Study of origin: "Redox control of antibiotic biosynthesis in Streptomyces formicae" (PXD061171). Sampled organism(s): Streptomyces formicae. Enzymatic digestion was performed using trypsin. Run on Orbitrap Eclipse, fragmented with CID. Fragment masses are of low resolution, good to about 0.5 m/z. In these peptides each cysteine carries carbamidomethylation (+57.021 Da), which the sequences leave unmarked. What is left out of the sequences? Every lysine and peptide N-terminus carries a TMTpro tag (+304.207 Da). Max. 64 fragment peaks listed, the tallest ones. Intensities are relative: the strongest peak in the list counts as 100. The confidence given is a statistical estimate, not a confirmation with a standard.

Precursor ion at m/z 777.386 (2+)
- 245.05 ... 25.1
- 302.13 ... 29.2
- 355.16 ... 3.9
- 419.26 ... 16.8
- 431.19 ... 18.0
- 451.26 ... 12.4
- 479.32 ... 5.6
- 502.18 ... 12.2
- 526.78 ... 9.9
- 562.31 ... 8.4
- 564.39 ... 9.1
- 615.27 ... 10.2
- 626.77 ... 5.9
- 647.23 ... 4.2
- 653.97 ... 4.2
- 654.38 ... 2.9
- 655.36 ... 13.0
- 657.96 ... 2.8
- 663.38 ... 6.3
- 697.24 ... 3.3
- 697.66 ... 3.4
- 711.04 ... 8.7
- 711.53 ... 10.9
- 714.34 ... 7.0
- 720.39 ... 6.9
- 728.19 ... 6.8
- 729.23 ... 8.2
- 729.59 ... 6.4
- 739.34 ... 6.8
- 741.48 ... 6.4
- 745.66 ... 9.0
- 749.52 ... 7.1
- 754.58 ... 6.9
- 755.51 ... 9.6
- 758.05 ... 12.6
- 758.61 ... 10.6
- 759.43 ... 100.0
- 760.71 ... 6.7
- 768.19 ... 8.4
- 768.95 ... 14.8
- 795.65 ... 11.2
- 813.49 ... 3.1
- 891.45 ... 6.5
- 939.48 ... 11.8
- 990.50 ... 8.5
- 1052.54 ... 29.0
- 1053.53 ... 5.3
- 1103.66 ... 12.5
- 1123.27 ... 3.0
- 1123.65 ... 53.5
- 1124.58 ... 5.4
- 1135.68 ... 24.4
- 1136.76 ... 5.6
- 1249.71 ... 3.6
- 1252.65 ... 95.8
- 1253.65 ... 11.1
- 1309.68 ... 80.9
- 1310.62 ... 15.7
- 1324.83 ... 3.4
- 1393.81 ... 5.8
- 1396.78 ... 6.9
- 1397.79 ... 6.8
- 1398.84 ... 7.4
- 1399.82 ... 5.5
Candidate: ASFEAELAEGPE
Confidence in the match: confident, 99%
Molecular formula: C62[13C]7H105N13[15N]2O25 | Calculated mass: 1552.7582 Da | Matched intensity: 47% | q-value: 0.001 | Source protein: Isocitrate dehydrogenase [NADP] (KY5_1371c, A0A291Q3V9) | Position in protein: 315-326 | Precursor neutral mass: 1552.757 Da | Cleavage: one end was not made by the enzyme | Order not fixed by the main ion series: A1-E4, A5-E6, P11-E12
Fragment matches:
ion	m/z
y2	245.05
y3	302.13
y4	431.19
y5	502.18
y6	615.27
b4	739.34
prec-H2O++	768.19
b6	939.48
b7	1052.54
b7 M+1	1053.53
b8	1123.65
b8 M+1	1124.58
b9	1252.65
b9 M+1	1253.65
b10	1309.68
b10 M+1	1310.62